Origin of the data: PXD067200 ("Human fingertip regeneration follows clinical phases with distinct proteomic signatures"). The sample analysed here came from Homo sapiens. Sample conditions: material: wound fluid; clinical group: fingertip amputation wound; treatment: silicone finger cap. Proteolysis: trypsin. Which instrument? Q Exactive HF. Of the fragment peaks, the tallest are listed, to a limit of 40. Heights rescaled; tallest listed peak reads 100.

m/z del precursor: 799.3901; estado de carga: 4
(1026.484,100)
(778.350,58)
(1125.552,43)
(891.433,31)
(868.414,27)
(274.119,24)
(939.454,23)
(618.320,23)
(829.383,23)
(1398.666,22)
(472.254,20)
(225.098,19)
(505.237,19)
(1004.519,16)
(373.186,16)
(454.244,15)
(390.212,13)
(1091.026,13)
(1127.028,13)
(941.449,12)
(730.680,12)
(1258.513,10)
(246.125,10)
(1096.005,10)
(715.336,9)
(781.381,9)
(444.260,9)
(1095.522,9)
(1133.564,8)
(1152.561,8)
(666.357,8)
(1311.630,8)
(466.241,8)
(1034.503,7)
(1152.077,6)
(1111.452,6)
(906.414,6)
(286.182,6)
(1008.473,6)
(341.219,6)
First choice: HSTIFENLANK[Carboxymethyl]ADRDQYELLC[Carbamidomethyl]LDNTR [40%]; alternatively none of these [60%]
Fragment annotation:
(1026.484,100) ?
(778.350,58) y6
(1125.552,43) ?
(891.433,31) y7
(868.414,27) ?
(274.119,24) ?
(939.454,23) ?
(618.320,23) y5
(829.383,23) b7
(1398.666,22) ?
(472.254,20) ?
(225.098,19) b2
(505.237,19) y4
(1004.519,16) y8
(373.186,16) y3-NH3
(454.244,15) ?
(390.212,13) y3
(1091.026,13) ?
(1127.028,13) y18 2+
(941.449,12) y15 2+
(730.680,12) ?
(1258.513,10) ?
(246.125,10) ?
(1096.005,10) b18 2+
(715.336,9) b6
(781.381,9) ?
(444.260,9) ?
(1095.522,9) ?
(1133.564,8) y9
(1152.561,8) ?
(666.357,8) ?
(1311.630,8) ?
(466.241,8) ?
(1034.503,7) ?
(1152.077,6) ?
(1111.452,6) ?
(906.414,6) ?
(286.182,6) ?
(1008.473,6) ?
(341.219,6) ?